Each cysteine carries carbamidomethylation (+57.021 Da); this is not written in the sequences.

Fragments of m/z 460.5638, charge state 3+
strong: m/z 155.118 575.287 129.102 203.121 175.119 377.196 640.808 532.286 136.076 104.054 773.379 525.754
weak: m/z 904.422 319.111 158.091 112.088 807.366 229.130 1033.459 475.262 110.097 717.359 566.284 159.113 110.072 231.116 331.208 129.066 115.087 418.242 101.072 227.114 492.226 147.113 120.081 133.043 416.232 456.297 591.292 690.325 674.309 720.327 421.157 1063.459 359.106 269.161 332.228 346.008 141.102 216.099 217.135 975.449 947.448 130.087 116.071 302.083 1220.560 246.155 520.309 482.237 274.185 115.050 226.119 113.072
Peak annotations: y1 +R = 175.119, y2 +A = 246.155, y3 +M = 377.196, y4 +D = 492.226, y5 +V = 591.292, y7 +SE = 807.366, y8^2 +R = 482.237, y9^2 +S = 525.754, y10^2 +V = 575.287, y11^2 +M = 640.808, b2 +VM = 231.116, y1-NH3 = 158.091, y2-NH3 = 229.130, y10-H2O^2 = 566.284, a2 = 203.121, imm(M) = 104.054, imm(R-NH3) = 112.088
Ranked matches:
  VMVSRSEVDMAR 99%
Modified residues: none | Formula: C55H98N18O19S2 | Precursor mass error: -0.1 ppm | Bond coverage: 10 of 11 | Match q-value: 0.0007 | Order not shown by the fragments: S6-E7

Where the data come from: In terms of species, the sample is from Salmo salar. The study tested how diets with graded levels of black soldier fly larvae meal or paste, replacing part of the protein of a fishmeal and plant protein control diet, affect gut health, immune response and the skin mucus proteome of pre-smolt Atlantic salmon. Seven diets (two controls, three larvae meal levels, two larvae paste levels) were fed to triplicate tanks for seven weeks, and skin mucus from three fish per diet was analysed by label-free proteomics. Conditions of this sample: material: skin mucus; time: 7 weeks of feeding. Proteins were cut into peptides with trypsin. Tandem mass spectra were obtained on Q Exactive by means of HCD fragmentation.